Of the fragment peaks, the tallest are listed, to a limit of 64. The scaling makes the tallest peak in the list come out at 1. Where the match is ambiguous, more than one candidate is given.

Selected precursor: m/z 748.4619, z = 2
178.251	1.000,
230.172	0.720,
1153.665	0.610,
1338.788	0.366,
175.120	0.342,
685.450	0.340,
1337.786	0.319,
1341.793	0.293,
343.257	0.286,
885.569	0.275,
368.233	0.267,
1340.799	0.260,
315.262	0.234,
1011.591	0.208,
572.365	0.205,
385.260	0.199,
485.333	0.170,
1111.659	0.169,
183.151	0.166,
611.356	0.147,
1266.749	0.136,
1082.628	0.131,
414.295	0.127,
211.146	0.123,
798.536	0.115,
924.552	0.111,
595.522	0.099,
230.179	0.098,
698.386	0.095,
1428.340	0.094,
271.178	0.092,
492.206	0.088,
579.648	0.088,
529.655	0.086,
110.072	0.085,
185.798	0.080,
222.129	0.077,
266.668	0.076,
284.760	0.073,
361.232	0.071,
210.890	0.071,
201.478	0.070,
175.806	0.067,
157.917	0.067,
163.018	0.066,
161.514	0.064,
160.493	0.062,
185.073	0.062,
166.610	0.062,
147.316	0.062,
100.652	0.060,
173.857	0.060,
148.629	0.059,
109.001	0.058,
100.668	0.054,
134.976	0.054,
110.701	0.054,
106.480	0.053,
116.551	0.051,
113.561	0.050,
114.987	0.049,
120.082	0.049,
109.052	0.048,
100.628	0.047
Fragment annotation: 175.120: y1 +R, 385.260: y3 +PI, 611.356: y5 +PE, 698.386: y6 +S, 924.552: y8 +LL, 1011.591: y9 +S, 1082.628: y10 +A, 1153.665: y11 +A, 343.257: b1 +(tmt)-I, 414.295: b2 +A, 485.333: b3 +A, 572.365: b4 +S, 685.450: b5 +L, 798.536: b6 +L, 885.569: b7 +S, 1111.659: b9 +PE, 271.178: y2-17, 368.233: y3-17, 315.262: a1, 183.151: PI-28 internal, 211.146: PI internal, 230.172: cleaved tag
Candidates:
  (tmt)-IAASLLSPEPIR | 99%
Mods: a TMT 6/10/11-plex tag on the N-terminus | Elemental formula: C65[13C]4H119N16[15N]O19 | Error: +8.0 ppm | Backbone bonds with an ion: 9 of 11 | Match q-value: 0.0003 | Specificity: one end was not made by the enzyme | Residues whose order the peaks leave open: P8-E9, P10-I11

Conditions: This one is from Desulfitobacterium hafniense DCB-2. Recorded for this sample: strain: DCB-2; material: cells; extract: OFF-Gel peptide fraction; fraction: 04. Protease used: trypsin. Instrument and fragmentation method: Orbitrap Fusion Lumos, HCD.